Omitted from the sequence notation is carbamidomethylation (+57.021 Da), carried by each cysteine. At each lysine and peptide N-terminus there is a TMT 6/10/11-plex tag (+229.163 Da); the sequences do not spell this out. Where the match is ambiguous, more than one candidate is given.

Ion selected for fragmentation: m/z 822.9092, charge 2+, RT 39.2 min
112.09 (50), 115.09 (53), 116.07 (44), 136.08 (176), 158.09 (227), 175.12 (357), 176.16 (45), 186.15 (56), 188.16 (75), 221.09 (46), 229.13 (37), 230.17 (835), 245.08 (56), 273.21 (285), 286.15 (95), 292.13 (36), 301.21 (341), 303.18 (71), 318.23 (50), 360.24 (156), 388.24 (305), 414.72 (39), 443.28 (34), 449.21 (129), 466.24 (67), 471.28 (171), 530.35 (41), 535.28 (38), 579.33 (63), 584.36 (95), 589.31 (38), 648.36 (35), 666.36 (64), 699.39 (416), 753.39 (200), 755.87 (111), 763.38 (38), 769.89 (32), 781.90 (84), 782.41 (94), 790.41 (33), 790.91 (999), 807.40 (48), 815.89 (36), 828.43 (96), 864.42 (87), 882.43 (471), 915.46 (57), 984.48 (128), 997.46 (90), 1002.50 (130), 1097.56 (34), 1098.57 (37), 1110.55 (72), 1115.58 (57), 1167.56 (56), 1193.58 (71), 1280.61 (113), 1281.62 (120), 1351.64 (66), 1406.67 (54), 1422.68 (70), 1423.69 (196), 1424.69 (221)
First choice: ASM[Oxidation]LDESSLYGAR
Reliability: confident, 99%
Not ruled out: -
Theoretical neutral mass: 1643.8028 Da | Error: +0.7 ppm | Explained intensity: 78% | Bonds covered: 11 of 12 | Residues whose order the peaks leave open: G11-A12
Fragment annotation:
m/z 112.09: imm. R-NH3
m/z 136.08: imm. Y
m/z 158.09: y1-NH3
m/z 175.12: y1
m/z 229.13: y2-NH3
m/z 230.17: intact tag
m/z 273.21: a1
m/z 286.15: y3-NH3
m/z 292.13: int YGA
m/z 301.21: b1
m/z 303.18: y3
m/z 360.24: a2
m/z 388.24: b2
m/z 449.21: y4-NH3
m/z 466.24: y4
m/z 471.28: b3-CH4SO
m/z 535.28: b3
m/z 579.33: y5
m/z 584.36: b4-CH4SO
m/z 648.36: b4
m/z 666.36: y6
m/z 699.39: b5-CH4SO
m/z 753.39: y7
m/z 763.38: b5
m/z 790.91: precursor-CH4SO^2+
m/z 828.43: b6-CH4SO
m/z 864.42: y8-H2O
m/z 882.43: y8
m/z 915.46: b7-CH4SO
m/z 997.46: y9
m/z 1002.50: b8-CH4SO
m/z 1110.55: y10
m/z 1115.58: b9-CH4SO
m/z 1193.58: y11-CH4SO
m/z 1280.61: y12-CH4SO
m/z 1281.62: y12-CH4SO 13C

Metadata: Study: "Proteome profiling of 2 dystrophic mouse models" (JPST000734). The sample under study is from Mus musculus. Sample conditions: strain: C57BL/6 background; material: tibialis anterior muscle; health: mixed: healthy and Duchenne muscular dystrophy models; time: 16 weeks of age; multiplexed genotypes: wild type, mdx, mdx52 (3 mice each); fraction: IEF fraction 35. Proteins were cut into peptides with trypsin. The fragmentation method was HCD, and the measurements were made on Q Exactive.